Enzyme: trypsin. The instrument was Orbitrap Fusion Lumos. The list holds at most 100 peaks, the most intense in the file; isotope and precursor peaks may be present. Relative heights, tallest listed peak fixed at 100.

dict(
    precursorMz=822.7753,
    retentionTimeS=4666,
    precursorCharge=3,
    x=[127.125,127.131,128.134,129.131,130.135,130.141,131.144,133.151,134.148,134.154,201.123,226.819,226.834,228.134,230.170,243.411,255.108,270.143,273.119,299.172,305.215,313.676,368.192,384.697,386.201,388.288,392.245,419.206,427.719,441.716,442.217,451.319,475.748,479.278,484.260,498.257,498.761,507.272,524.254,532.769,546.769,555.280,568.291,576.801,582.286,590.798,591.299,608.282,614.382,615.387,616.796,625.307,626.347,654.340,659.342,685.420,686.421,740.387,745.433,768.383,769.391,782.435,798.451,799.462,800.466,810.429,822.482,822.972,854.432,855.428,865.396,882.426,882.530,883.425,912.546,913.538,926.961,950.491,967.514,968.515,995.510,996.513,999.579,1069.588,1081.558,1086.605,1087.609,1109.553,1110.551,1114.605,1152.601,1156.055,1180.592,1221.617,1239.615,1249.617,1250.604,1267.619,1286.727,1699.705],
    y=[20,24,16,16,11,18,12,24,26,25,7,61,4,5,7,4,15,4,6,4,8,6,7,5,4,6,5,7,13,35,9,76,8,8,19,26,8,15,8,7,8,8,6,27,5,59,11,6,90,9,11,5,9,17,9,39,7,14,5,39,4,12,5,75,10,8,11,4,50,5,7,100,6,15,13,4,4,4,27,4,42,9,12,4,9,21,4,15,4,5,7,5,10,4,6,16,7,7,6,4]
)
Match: [TMTpro]-SS[Formyl]FNNINASISSINAYK[TMTpro] (very likely, 85%)
Modifications: a TMTpro tag on the N-terminus, formylation on S2 and a TMTpro tag on K17
Formula: C96[13C]14H174N24[15N]4O35
Error: -0.3 ppm
Share of listed intensity explained: 69%
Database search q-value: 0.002
Neutral mass: 2465.304 Da
Peak annotations: 127.125 = reporter ion, 127.131 = reporter ion, 128.134 = reporter ion, 129.131 = reporter ion, 130.135 = reporter ion, 130.141 = reporter ion, 131.144 = reporter ion, 133.151 = reporter ion, 134.148 = reporter ion, 134.154 = reporter ion, 201.123 = internal SI, 228.134 = internal NI, 255.108 = internal NAS-H2O, 273.119 = internal NAS, 299.172 = internal INA, 305.215 = whole tag, 386.201 = internal INAS, 392.245 = b1, 451.319 = y1, 479.278 = a2, 507.272 = b2, 614.382 = y2, 615.387 = y2 isotope, 626.347 = a3, 654.340 = b3, 685.420 = y3, 686.421 = y3 isotope, 740.387 = a4, 768.383 = b4, 769.391 = b4 isotope, 782.435 = y4-NH3, 799.462 = y4, 800.466 = y4 isotope, 854.432 = a5, 855.428 = a5 isotope, 865.396 = b5-NH3, 882.426 = b5, 883.425 = b5 isotope, 912.546 = y5, 967.514 = a6, 968.515 = a6 isotope, 995.510 = b6, 996.513 = b6 isotope, 999.579 = y6, 1069.588 = y7-NH3, 1081.558 = a7, 1086.605 = y7, 1087.609 = y7 isotope, 1109.553 = b7, 1110.551 = b7 isotope, 1152.601 = a8, 1180.592 = b8, 1249.617 = b9-H2O, 1250.604 = b9-NH3, 1267.619 = b9, 1286.727 = y9